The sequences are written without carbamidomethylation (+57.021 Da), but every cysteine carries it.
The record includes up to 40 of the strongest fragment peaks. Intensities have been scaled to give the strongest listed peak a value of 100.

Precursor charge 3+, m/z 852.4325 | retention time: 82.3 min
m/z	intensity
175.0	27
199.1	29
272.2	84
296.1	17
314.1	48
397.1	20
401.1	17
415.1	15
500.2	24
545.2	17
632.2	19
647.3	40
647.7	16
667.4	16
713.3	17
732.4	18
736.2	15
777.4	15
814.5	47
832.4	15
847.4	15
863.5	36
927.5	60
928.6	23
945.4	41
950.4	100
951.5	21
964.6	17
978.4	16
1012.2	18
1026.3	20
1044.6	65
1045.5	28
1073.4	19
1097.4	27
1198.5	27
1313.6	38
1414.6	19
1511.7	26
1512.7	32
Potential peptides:
1) FFLHSVTLVPTDTFSSEFVEPR (near certain)
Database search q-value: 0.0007
Residues the ladder does not order: F1-H4, V6-T7, S16-E17
Peak identities: y(1) 175.0, y(2) 272.2, y(3) 401.1, y(4) 500.2, y(5) 647.3, y(7) 863.5, y(8) 950.4, y(9) 1097.4, y(10) 1198.5, y(11) 1313.6, y(12) 1414.6, y(13) 1511.7, b(4) 545.2, b(5) 632.2, b(7) 832.4, b(8) 945.4, b(9) 1044.6, b(15)(2+) 847.4, b(6)-H2O 713.3, b(8)-H2O 927.5, b(8)-H2O 13C 928.6, y(8) 13C 951.5, b(9) 13C 1045.5

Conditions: Proteins were cut into peptides with trypsin. Tandem mass spectra were obtained by HCD. MS2 resolution: low (0.5 m/z tolerance).